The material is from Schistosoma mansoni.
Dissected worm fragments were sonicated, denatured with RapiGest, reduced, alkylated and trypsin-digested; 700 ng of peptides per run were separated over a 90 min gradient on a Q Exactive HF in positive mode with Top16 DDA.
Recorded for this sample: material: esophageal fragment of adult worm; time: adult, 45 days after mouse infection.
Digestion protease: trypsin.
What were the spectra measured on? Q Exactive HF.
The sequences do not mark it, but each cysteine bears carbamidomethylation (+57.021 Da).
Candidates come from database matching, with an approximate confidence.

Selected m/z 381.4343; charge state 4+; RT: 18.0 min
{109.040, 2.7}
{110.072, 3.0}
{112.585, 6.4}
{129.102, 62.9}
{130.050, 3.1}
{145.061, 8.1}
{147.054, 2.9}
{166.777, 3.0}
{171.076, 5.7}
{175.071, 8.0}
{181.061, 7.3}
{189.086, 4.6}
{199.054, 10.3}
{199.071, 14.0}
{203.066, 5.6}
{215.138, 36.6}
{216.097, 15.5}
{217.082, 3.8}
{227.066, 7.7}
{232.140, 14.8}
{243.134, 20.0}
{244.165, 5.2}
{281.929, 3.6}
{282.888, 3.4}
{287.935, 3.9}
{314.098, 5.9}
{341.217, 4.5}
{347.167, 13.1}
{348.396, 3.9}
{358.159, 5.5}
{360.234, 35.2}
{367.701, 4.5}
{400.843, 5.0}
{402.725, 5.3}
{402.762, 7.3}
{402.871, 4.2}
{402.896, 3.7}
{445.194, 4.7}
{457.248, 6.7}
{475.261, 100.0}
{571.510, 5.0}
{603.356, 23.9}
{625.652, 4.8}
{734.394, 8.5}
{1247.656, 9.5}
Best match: LEDSESGAMKN[Deamidated]GRK
Conf.: 0.99
Alternatives: -
Modified residues: deamidation on N11
Chemical formula: C60H103N19O25S
Explained intensity: 70%
Backbone bonds with an ion: 7 of 13
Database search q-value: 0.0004
Ions assigned:
mz,ion
129.102,y1-18
145.061,internal-SG
175.071,internal-DS-28
189.086,internal-SE-28
199.071,internal-SE-18
203.066,internal-DS
215.138,a2
216.097,internal-SGA
217.082,internal-SE
243.134,b2
358.159,b3
360.234,y3
367.701,y6^2+
445.194,b4
457.248,y4-18
475.261,y4
603.356,y5
734.394,y6